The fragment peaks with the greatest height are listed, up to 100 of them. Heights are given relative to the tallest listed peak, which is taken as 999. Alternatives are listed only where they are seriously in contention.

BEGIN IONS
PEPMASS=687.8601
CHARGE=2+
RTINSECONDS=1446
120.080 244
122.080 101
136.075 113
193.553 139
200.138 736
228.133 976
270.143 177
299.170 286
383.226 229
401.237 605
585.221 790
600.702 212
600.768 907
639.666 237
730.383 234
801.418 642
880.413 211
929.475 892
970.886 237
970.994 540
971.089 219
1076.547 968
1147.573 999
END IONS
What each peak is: 120.080: immonium F | 200.138: a2 | 228.133: b2 | 299.170: b3 | 730.383: y6 | 801.418: y7 | 929.475: y8 | 1076.547: y9 | 1147.573: y10
Possible peptides:
#1 NLAFQANQAELR (probable, 90%)
Modified residues: none; Elemental formula: C59H95N19O19; Precursor error: +0.4 ppm; Explained intensity: 56%; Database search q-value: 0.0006; Observed mass: 1373.706 Da; Order taken from the database: N1-L2, N7-R12

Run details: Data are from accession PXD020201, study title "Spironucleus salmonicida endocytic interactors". The sample originates from Spironucleus salmonicida. The sample: extract: native anti-HA co-immunoprecipitation eluate. Protease: trypsin. Measurements were performed with Orbitrap Fusion Lumos as the instrument.